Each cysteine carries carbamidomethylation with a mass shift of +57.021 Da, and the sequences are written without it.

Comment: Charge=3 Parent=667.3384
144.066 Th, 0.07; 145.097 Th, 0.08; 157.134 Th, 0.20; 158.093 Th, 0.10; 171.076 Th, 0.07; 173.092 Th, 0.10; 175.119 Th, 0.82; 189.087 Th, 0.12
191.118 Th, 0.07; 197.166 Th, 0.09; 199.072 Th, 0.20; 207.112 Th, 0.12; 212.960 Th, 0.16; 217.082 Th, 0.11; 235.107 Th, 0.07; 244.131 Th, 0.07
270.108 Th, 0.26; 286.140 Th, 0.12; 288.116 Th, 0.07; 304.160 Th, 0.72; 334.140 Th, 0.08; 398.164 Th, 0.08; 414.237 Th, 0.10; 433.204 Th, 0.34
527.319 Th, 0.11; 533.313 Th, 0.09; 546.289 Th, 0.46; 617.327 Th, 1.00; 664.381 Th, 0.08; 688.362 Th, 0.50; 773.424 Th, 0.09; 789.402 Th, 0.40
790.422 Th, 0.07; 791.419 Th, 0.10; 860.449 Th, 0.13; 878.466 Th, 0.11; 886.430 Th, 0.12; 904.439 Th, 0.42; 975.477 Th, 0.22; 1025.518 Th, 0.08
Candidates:
  KIGDLYTSFADTAAIEER (prob. 0.99)
Modifications: none
Formula: C88H138N22O31
Precursor error: +1.8 ppm
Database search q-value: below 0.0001
Measured neutral mass: 1998.993 Da
Stretches of unproven order: K1-D4, Y6-S8
What each peak is:
mz,ion
145.097,int TA-CO
158.093,y1-NH3
171.076,int TS-H2O
173.092,int TA
175.119,y1
189.087,int TS
199.072,int DT-H2O
207.112,int SF-CO
217.082,int DT
235.107,int SF
244.131,int TAA
286.140,int IGD
304.160,y2
334.140,int FAD
414.237,b4
433.204,y3
527.319,b5
546.289,y4
617.327,y5
688.362,y6
773.424,b7-H2O
789.402,y7
860.449,b8-H2O
878.466,b8
886.430,y8-H2O
904.439,y8
975.477,y9

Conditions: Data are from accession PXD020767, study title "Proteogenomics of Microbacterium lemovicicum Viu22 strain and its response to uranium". This sample is of Microbacterium sp. LEw-1055 origin. Conditions of this sample: strain: Viu22. The proteins underwent trypsin digestion. Measured on Q Exactive HF.